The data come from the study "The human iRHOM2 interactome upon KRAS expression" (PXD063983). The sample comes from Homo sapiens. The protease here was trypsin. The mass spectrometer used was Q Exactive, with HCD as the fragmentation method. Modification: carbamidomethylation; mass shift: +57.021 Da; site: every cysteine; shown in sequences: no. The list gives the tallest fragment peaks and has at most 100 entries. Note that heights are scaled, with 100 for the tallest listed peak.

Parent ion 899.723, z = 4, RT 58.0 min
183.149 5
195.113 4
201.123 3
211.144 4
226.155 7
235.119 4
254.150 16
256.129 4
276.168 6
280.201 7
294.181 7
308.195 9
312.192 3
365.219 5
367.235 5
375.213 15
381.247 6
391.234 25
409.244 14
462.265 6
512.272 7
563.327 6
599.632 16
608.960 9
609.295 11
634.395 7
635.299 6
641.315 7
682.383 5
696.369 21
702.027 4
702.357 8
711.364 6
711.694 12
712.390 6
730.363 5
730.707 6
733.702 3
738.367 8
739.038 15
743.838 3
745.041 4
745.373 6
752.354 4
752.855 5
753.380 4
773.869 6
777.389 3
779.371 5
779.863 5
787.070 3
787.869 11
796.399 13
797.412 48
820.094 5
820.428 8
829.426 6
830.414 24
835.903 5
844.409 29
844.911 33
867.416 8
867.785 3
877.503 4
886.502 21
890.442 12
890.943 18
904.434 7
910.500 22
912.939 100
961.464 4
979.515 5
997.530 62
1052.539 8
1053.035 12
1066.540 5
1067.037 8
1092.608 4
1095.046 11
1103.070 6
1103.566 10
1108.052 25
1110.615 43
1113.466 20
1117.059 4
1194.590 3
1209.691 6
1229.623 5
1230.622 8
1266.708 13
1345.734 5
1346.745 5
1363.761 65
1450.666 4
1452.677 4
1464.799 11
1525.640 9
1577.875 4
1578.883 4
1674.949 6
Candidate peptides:
* AFRHPEEM(+15.99)DRPHAPHPPLTPGVLSLTSFTSVR | about even
* AFRHPEEMDRPHAPH(+15.99)PPLTPGVLSLTSFTSVR | less likely
* AFRHPEEMDRPHAP(+15.99)HPPLTPGVLSLTSFTSVR | less likely
Protein: Inactive rhomboid protein 2 (RHBDF2, Q6PJF5); Position in protein: 195-226; Measured neutral mass: 3594.863 Da
Fragment annotation (best match):
* 183.149 = int(PL-CO)
* 195.113 = int(PP)
* 201.123 = int(LS)
* 211.144 = int(PL)
* 235.119 = int(HP)
* 254.150 = int(PGV)
* 256.129 = int(TPG)
* 294.181 = int(PLT-H2O)
* 308.195 = int(PPL)
* 312.192 = int(PLT)
* 367.235 = int(PGVL)
* 375.213 = b3
* 409.244 = int(PPLT)
* 462.265 = y4
* 512.272 = b4
* 608.960 = b15^3
* 609.295 = b15^3 iso1
* 682.383 = y13^2
* 696.369 = y6
* 738.367 = b6
* 745.041 = b19^3
* 745.373 = b19^3 iso1
* 777.389 = b20^3
* 796.399 = b21^3
* 797.412 = y7
* 829.426 = b22^3
* 867.416 = b7
* 877.503 = y17-H2O^2
* 886.502 = y17^2
* 910.500 = y8
* 912.939 = b15^2
* 961.464 = b16^2
* 979.515 = y9-H2O
* 997.530 = y9
* 1092.608 = y10-H2O
* 1108.052 = b19-H2O^2
* 1110.615 = y10
* 1117.059 = b19^2
* 1209.691 = y11
* 1266.708 = y12
* 1345.734 = y13-H2O
* 1346.745 = y13-NH3
* 1363.761 = y13
* 1464.799 = y14
* 1577.875 = y15
* 1578.883 = y15 iso1
* 1674.949 = y16